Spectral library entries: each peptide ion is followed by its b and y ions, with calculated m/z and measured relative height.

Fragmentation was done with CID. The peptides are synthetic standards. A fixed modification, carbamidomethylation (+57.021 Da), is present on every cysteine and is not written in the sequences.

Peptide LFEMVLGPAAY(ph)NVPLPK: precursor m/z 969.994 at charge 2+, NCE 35
1695.822/8% b15;
1549.785/1% y14;
1485.685/29% b13;
1418.744/4% y13;
1386.616/3% b12;
1319.676/39% y12;
1272.573/2% b11;
1206.592/100% y11;
1149.570/62% y10;
1052.518/4% y9;
1029.544/5% b10;
981.481/5% y8;
958.507/2% b9;
910.443/9% y7;
839.917/2% y15^2;
790.417/17% b7;
775.396/3% y14^2;
733.395/21% b6;
709.876/2% y13^2;
667.414/3% y6;
660.342/3% y12^2;
620.311/12% b5;
603.800/1% y11^2;
575.289/6% y10^2;
553.371/1% y5;
521.243/3% b4;
454.302/18% y4;
390.202/2% b3

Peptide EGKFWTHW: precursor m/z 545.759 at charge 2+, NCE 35
961.468/3% y7;
904.446/13% y6;
886.421/68% b7;
776.352/50% y5;
749.362/7% b6;
648.314/14% b5;
629.283/41% y4;
481.238/65% y7^2;
462.235/15% b4;
452.727/48% y6^2;
443.204/100% y3;
375.184/6% b6^2;
342.156/36% y2;
324.661/12% b5^2;
315.166/7% b3;
231.621/5% b4^2;
205.097/67% y1;
187.071/5% b2

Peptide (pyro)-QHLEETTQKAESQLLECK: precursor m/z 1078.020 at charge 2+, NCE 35
1848.897/39% b16;
1793.859/3% y15;
1719.855/33% b15;
1664.816/20% y14;
1606.771/29% b14;
1535.773/44% y13;
1493.687/26% b13;
1434.726/35% y12;
1365.628/14% b12;
1333.678/22% y11;
1278.596/58% b11;
1205.620/63% y10;
1149.553/22% b10;
1078.516/1% b9;
1022.504/3% y17^2;
1006.487/57% y8;
1004.968/11% b17^2;
953.975/35% y16^2;
950.421/46% b8;
924.952/19% b16^2;
897.433/26% y15^2;
877.445/100% y7;
860.431/16% b15^2;
832.912/5% y14^2;
822.363/10% b7;
803.889/9% b14^2;
790.413/13% y6;
768.390/9% y13^2;
747.347/9% b13^2;
721.315/24% b6;
717.867/2% y12^2;
683.318/2% b12^2;
667.343/3% y11^2;
662.354/32% y5;
639.802/4% b11^2;
620.267/73% b5;
603.313/2% y10^2;
575.280/1% b10^2;
549.270/39% y4;
491.225/53% b4;
436.186/18% y3;
362.182/32% b3;
307.143/13% y2

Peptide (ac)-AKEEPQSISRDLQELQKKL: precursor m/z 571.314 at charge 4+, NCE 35
1012.495/6% b9;
956.529/2% y16^2;
947.979/2% b16^2;
892.007/13% y15^2;
883.950/3% b15^2;
843.481/5% y14^2;
827.408/27% b14^2;
812.378/5% b7;
779.452/70% y13^2;
762.886/8% b13^2;
758.477/8% y6;
735.936/20% y12^2;
725.346/13% b6;
723.734/100% y18^3;
717.718/62% b18^3;
698.857/8% b12^2;
681.036/51% y17^3;
679.394/34% y11^2;
675.020/41% b17^3;
642.315/22% b11^2;
638.021/11% y16^3;
635.878/2% y10^2;
632.322/29% b16^3;
629.434/8% y5;
597.288/4% b5;
595.007/70% y15^3;
589.635/16% b15^3;
584.801/2% b10^2;
562.656/28% y14^3;
557.827/4% y9^2;
551.941/11% b14^3;
519.970/10% y13^3;
516.350/11% y4;
506.751/1% b9^2;
500.235/43% b4;
490.959/7% y12^3;
466.240/3% b12^3;
443.771/3% y7^2;
406.693/4% b7^2;
388.292/5% y3;
379.742/2% y6^2;
372.220/2% y9^3;
371.193/9% b3;
363.177/3% b6^2;
315.221/10% y5^2;
260.197/6% y2;
258.679/2% y4^2;
242.150/4% b2;
194.650/3% y3^2

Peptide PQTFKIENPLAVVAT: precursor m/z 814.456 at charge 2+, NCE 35
1437.810/2% b13;
1402.794/4% y13;
1338.742/16% b12;
1239.673/12% b11;
1168.636/7% b10;
1055.552/1% b9;
958.499/21% b8;
913.499/3% y9;
844.456/12% b7;
784.456/4% y8;
765.930/4% y14^2;
754.927/81% b14^2;
719.409/100% b13^2;
715.414/7% b6;
701.901/2% y13^2;
670.413/53% y7;
669.874/76% b12^2;
620.340/29% b11^2;
602.330/6% b5;
584.822/5% b10^2;
573.361/1% y6;
474.235/3% b4;
389.239/2% y4;
327.166/2% b3

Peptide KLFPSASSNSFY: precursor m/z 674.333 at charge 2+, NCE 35
1166.584/36% b11;
1106.479/10% y10;
1019.516/36% b10;
959.411/100% y9;
932.484/15% b9;
862.358/3% y8;
818.441/6% b8;
775.326/3% y7;
731.409/16% b7;
704.289/12% y6;
644.377/23% b6;
617.257/3% y5;
583.796/36% b11^2;
573.340/5% b5

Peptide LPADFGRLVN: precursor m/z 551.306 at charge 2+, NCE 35
988.521/3% y9;
891.468/18% y8;
820.431/12% y7;
757.399/2% b7;
705.404/15% y6;
558.336/10% y5;
544.277/2% b5;
501.314/2% y4;
494.764/100% y9^2;
397.208/8% b4;
379.203/1% b7^2;
282.181/2% b3;
211.144/4% b2

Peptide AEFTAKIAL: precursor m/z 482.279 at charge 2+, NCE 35
832.456/46% b8;
763.471/100% y7;
761.419/23% b7;
648.335/5% b6;
616.403/39% y6;
520.240/9% b5;
515.355/26% y5;
449.203/13% b4;
446.761/2% y8^2;
444.318/14% y4;
416.732/15% b8^2;
382.239/36% y7^2;
381.213/1% b7^2;
348.155/16% b3;
316.223/4% y3;
203.139/11% y2;
201.087/41% b2

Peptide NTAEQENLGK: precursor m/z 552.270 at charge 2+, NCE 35
957.427/6% b9;
900.406/7% b8;
888.442/53% y8;
817.405/32% y7;
787.322/3% b7;
688.362/28% y6;
673.279/4% b6;
560.304/8% y5;
544.236/100% b5;
495.249/7% y9^2;
444.725/4% y8^2;
431.261/7% y4;
416.178/9% b4;
409.206/2% y7^2;
317.218/4% y3;
287.135/5% b3;
216.098/18% b2;
204.134/6% y2

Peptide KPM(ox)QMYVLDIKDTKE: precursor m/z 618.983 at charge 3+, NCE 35
1235.616/5% b10;
1122.532/18% b9;
1060.589/2% y9;
1007.505/4% b8;
961.520/21% y8;
894.421/13% b7;
863.923/21% y14^2;
854.444/42% b14^2;
848.436/20% y7;
815.397/9% y13^2;
795.353/11% b6;
790.397/10% b13^2;
741.879/5% y12^2;
739.873/100% b12^2;
733.409/11% y6;
682.359/3% b11^2;
677.850/1% y11^2;
632.289/5% b5;
612.330/2% y10^2;
561.770/8% b9^2;
530.798/3% y9^2;
504.256/5% b8^2;
492.230/13% y4;
481.264/8% y8^2;
447.714/3% b7^2;
424.722/7% y7^2;
398.180/3% b6^2;
377.203/30% y3;
367.208/29% y6^2;
316.648/2% b5^2;
310.666/1% y5^2;
276.155/6% y2;
226.155/3% b2

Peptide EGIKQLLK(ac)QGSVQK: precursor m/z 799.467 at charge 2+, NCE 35
1451.822/13% b13;
1323.763/25% b12;
1298.779/7% y11;
1224.695/8% b11;
1170.684/92% y10;
1137.663/10% b10;
1080.641/32% b9;
1042.625/87% y9;
952.583/38% b8;
929.541/100% y8;
816.457/92% y7;
782.477/59% b7;
734.946/80% y13^2;
726.414/15% b13^2;
706.435/14% y12^2;
669.393/26% b6;
662.385/2% b12^2;
649.893/64% y11^2;
646.352/56% y6;
612.851/3% b11^2;
585.846/6% y10^2;
556.309/14% b5;
540.824/3% b9^2;
521.816/2% y9^2;
518.293/59% y5;
476.795/2% b8^2;
465.274/2% y8^2;
461.272/18% y4;
428.250/5% b4;
408.732/1% y7^2;
374.240/7% y3;
300.155/4% b3;
275.171/9% y2

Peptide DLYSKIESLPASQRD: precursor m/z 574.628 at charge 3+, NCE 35
1049.551/33% b9;
936.467/11% b8;
849.435/2% b7;
803.925/1% y14^2;
794.920/10% b14^2;
747.383/49% y13^2;
716.870/2% b13^2;
673.326/100% y6;
665.852/6% y12^2;
652.840/2% b12^2;
622.336/2% y11^2;
609.324/7% b11^2;
558.288/4% y10^2;
525.279/40% b9^2;
505.237/16% y4;
501.746/1% y9^2;
479.214/1% b4;
468.737/4% b8^2;
437.225/1% y8^2;
425.221/1% b7^2;
418.204/4% y3;
393.709/3% y7^2;
392.182/2% b3;
337.167/85% y6^2;
229.118/4% b2